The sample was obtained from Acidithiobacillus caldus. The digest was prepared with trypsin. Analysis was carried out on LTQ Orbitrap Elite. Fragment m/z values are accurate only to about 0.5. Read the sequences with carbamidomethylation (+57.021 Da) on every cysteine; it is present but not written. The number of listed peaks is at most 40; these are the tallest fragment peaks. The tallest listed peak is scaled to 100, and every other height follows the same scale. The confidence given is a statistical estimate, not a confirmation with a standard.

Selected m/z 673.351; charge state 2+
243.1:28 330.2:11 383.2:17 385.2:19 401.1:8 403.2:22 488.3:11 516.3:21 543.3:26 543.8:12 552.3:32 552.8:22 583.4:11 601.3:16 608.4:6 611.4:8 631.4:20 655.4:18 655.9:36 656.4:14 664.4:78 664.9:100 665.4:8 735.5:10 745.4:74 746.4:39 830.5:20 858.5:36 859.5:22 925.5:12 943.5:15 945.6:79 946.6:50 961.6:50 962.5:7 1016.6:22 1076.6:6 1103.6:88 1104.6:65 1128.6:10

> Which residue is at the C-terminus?
Lysine, written K.

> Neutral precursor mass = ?
The m/z less the proton mass (1.00728), all multiplied by 2, is 1344.687 Da.

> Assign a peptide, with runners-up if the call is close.
LESASLNDLGQAK
Match probability: 99%
Other possibilities: nothing close

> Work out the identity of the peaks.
{"243.1": "b2", "330.2": "b3", "383.2": "b4-H2O", "385.2": "y4-H2O", "401.1": "b4", "403.2": "y4", "488.3": "b5", "516.3": "y5", "543.3": "y11-H2O^2", "552.3": "y11^2", "583.4": "b6-H2O", "601.3": "b6", "631.4": "y6", "664.4": "precursor-H2O^2", "745.4": "y7", "746.4": "y7 13C", "830.5": "b8", "858.5": "y8", "859.5": "y8 13C", "925.5": "b9-H2O", "943.5": "b9", "945.6": "y9", "946.6": "y9 13C", "1016.6": "y10", "1103.6": "y11", "1104.6": "y11 13C", "1128.6": "b11"}

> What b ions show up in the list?
b2, b3, b4, b5, b6, b8, b9 and b11.

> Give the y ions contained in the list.
y4, y5, y6, y7, y8, y9, y10 and y11.

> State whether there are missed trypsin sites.
None present.